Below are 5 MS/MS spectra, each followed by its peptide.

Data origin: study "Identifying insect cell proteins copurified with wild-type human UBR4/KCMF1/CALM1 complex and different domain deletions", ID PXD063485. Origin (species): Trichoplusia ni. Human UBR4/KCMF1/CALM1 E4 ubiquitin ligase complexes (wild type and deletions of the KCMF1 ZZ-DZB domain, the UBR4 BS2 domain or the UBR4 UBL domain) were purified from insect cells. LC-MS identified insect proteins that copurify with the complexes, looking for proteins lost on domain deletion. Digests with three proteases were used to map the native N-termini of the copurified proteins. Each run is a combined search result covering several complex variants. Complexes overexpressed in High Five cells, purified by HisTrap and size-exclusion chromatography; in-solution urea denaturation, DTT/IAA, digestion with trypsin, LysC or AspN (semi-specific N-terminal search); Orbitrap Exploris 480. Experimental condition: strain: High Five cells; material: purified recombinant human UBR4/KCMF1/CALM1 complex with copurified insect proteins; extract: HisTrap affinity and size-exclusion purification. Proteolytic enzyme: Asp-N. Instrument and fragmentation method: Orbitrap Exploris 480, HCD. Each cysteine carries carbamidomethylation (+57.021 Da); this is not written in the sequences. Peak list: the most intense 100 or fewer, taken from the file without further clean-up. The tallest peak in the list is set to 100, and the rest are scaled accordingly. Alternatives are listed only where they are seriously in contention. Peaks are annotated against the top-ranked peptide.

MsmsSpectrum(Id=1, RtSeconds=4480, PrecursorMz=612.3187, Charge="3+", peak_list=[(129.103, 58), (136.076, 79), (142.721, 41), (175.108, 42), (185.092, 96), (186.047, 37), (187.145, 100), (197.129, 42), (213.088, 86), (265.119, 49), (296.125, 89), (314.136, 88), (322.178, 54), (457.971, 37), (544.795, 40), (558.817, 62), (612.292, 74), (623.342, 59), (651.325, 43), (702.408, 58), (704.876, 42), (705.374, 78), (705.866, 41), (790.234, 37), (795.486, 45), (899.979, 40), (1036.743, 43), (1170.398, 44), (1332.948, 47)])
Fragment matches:
- 175.108: y2 +VG
- 558.817: y10++
- 623.342: y11++ +E
- 704.876: y12++ +Y
- 213.088: b2 +DP
- 314.136: b3 +T
- 296.125: b3-H2O
- 185.092: a2
- 136.076: imm. Y
Best candidate: DPTIYESLQKEKVEVG (90%)

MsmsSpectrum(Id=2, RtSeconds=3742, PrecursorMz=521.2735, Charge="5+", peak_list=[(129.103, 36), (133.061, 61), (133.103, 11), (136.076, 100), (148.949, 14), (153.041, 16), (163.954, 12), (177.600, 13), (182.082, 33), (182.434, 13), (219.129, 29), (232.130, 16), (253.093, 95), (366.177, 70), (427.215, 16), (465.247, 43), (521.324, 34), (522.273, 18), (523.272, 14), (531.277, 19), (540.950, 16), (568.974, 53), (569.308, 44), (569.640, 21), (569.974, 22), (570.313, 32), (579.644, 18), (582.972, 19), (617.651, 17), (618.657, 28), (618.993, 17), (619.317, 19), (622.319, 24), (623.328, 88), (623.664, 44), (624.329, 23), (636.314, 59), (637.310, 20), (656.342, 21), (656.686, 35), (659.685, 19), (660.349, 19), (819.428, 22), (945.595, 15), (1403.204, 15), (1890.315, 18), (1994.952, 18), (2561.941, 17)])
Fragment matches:
- 133.061: y1 +N
- 232.130: y2 +V
- 531.277: y13+++
- 568.974: y14+++ +I
- 623.328: y15+++ +Y
- 253.093: b2 +DH
- 366.177: b3 +L
- 465.247: b4 +V
- 636.314: b6 +GN
- 136.076: imm. Y
- 569.308: y14+++ M+1
- 569.640: y14+++ M+2
- 569.974: y14+++ M+3
- 623.664: y15+++ M+1
Best candidate: DHLVGNVYIKFRREEDAEKAVN (90%)

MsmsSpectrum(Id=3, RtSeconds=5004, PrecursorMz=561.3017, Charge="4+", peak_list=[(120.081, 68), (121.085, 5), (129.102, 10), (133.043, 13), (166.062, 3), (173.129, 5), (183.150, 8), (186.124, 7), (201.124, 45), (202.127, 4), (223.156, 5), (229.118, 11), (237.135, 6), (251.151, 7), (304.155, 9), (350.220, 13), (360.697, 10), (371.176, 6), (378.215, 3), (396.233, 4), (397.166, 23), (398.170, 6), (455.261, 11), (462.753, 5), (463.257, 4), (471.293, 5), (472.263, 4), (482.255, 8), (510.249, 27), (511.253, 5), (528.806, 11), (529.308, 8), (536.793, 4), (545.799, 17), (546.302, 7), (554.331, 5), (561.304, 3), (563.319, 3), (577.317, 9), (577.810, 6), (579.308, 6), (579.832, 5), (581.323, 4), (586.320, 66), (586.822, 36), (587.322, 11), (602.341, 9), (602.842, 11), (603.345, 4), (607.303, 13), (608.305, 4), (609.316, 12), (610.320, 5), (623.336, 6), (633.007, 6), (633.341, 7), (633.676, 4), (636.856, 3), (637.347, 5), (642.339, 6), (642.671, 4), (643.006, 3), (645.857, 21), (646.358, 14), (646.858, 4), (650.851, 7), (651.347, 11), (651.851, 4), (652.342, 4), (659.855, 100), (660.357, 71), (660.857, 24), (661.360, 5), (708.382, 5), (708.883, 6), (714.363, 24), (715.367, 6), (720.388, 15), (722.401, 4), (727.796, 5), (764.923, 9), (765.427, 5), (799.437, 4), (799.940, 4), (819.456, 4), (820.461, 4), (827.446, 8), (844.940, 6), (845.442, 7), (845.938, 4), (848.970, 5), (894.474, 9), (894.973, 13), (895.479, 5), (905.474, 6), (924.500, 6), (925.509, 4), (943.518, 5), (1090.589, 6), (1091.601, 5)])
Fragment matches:
- 455.261: y4
- 554.331: y5 +V
- 714.363: y6 +C
- 827.446: y7 +L
- 924.500: y8 +P
- 462.753: y8++
- 229.118: b2 +DL
- 471.293: b9++
- 528.806: b10++ +D
- 586.320: b11++ +D
- 659.855: b12++ +F
- 708.382: b13++ +P
- 764.923: b14++ +L
- 844.940: b15++ +C
- 894.474: b16++ +V
- 642.339: b17+++ +H
- 577.317: b11-H2O++
- 577.810: b11-NH3++
- 650.851: b12-H2O++
- 651.347: b12-NH3++
- 201.124: a2
- 561.304: precursor++++
- 186.124: GK internal
- 223.156: HL-CO internal
- 237.135: VH internal
- 251.151: HL internal
- 350.220: VHL internal
- 371.176: PLC internal
- 397.166: CVH internal
- 510.249: LCVH internal
- 607.303: PLCVH internal
- 720.388: PLCVHL internal
- 120.081: imm. F
- 133.043: imm. C(cam)
- 121.085: imm. F M+1
- 202.127: a2 M+1
- 398.170: CVH internal M+1
- 463.257: y8++ M+1
- 511.253: LCVH internal M+1
- 529.308: b10++ M+1
- 586.822: b11++ M+1
- 587.322: b11++ M+2
- 608.305: PLCVH internal M+1
- 642.671: b17+++ M+1
- 643.006: b17+++ M+2
- 651.851: b12-NH3++ M+1
- 660.357: b12++ M+1
- 660.857: b12++ M+2
- 661.360: b12++ M+3
- 708.883: b13++ M+1
- 715.367: y6 M+1
- 765.427: b14++ M+1
- 845.442: b15++ M+1
- 845.938: b15++ M+2
- 894.973: b16++ M+1
- 895.479: b16++ M+2
- 925.509: y8 M+1
Best candidate: DLGKKKATVDDFPLCVHLVS (99%)

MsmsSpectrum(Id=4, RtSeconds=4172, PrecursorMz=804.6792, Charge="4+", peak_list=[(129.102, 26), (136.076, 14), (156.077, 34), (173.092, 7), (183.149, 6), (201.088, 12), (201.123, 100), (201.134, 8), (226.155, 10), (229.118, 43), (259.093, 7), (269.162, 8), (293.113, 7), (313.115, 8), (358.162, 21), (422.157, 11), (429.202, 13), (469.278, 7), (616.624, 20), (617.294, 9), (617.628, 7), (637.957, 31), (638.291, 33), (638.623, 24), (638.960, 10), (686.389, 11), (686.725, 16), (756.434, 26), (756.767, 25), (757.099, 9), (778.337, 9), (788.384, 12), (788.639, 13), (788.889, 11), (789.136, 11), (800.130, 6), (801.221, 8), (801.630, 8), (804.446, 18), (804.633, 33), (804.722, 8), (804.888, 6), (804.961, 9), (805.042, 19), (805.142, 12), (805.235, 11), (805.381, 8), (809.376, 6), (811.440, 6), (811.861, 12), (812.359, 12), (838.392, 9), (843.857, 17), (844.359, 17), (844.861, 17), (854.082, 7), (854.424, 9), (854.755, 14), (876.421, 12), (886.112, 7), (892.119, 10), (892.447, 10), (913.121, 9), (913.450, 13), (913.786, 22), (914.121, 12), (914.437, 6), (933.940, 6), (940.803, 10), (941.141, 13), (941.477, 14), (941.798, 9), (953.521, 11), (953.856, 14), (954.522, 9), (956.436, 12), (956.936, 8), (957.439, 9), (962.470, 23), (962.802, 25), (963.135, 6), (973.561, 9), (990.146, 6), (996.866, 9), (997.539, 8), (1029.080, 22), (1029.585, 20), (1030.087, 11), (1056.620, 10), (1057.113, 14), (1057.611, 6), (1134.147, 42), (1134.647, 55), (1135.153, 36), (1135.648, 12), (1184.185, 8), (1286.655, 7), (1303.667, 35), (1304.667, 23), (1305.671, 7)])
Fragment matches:
- 156.077: y1 +H
- 269.162: y2 +L
- 469.278: y4 +VT
- 811.440: y7 +VQD
- 1029.080: y18++
- 686.389: y18+++
- 1134.147: y20++ +PL
- 756.434: y20+++
- 953.521: y25+++
- 229.118: b2 +DL
- 358.162: b3 +E
- 429.202: b4 +A
- 201.123: a2
- 173.092: EA-CO internal
- 201.088: EA internal
- 226.155: PK internal
- 259.093: EE internal
- 293.113: EY internal
- 422.157: EEY internal
- 136.076: imm. Y
- 686.725: y18+++ M+1
- 756.767: y20+++ M+1
- 757.099: y20+++ M+2
- 953.856: y25+++ M+1
- 1029.585: y18++ M+1
- 1030.087: y18++ M+2
- 1134.647: y20++ M+1
- 1135.153: y20++ M+2
- 1135.648: y20++ M+3
Best candidate: DLEAEEYVPLPKGDVHKKKEVVQDVTLH (90%)

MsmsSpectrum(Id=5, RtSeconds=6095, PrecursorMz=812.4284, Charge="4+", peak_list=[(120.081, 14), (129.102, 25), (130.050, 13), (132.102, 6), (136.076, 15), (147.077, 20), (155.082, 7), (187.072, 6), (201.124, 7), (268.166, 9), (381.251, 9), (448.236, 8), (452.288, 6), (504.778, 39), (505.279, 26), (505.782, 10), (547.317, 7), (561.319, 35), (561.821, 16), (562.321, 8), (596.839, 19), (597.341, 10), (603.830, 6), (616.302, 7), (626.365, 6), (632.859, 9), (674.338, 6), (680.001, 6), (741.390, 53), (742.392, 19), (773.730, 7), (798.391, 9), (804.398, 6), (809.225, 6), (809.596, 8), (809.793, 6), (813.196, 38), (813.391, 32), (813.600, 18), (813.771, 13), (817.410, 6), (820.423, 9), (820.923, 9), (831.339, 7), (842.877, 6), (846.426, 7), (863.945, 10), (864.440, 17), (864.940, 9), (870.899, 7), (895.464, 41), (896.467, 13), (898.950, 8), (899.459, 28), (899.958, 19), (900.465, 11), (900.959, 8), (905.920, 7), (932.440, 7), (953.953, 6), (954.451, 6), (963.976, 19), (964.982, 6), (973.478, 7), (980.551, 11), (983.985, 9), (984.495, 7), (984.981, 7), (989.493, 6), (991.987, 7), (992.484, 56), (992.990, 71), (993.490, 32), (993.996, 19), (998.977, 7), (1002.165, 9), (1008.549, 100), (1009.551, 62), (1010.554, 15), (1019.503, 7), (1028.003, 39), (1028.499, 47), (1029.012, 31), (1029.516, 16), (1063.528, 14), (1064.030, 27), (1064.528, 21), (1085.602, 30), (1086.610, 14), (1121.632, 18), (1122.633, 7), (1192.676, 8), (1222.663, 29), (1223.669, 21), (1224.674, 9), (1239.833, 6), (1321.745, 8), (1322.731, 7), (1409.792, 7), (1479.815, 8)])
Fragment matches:
- 132.102: y1 +L
- 1085.602: y11
- 1222.663: y12 +H
- 1321.745: y13 +V
- 1479.815: y15 +AS
- 820.423: y16++ +C
- 863.945: y17++ +S
- 899.459: y18++ +A
- 963.976: y19++ +E
- 992.484: y20++ +G
- 1028.003: y21++ +A
- 1063.528: y22++ +A
- 741.390: b7
- 895.464: b9 +PG
- 448.236: b9++
- 1008.549: b10 +L
- 504.778: b10++
- 1121.632: b11 +L
- 561.319: b11++
- 1192.676: b12 +A
- 596.839: b12++
- 983.985: y20-NH3++
- 1019.503: y21-NH3++
- 980.551: a10
- 155.082: PG internal
- 187.072: GE internal
- 201.124: SL internal
- 268.166: PGL internal
- 381.251: PGLL internal
- 452.288: PGLLA internal
- 505.279: b10++ M+1
- 505.782: b10++ M+2
- 561.821: b11++ M+1
- 562.321: b11++ M+2
- 597.341: b12++ M+1
- 742.392: b7 M+1
- 820.923: y16++ M+1
- 864.440: y17++ M+1
- 864.940: y17++ M+2
- 896.467: b9 M+1
- 899.958: y18++ M+1
- 900.465: y18++ M+2
- 984.495: y20-NH3++ M+1
- 992.990: y20++ M+1
- 993.490: y20++ M+2
- 993.996: y20++ M+3
- 1009.551: b10 M+1
- 1010.554: b10 M+2
- 1028.499: y21++ M+1
- 1064.030: y22++ M+1
- 1064.528: y22++ M+2
- 1086.610: y11 M+1
- 1122.633: b11 M+1
- 1223.669: y12 M+1
- 1224.674: y12 M+2
Best candidate: DGVDRVVPGLLAAGEASCASVHGANRLGANSLL (90%)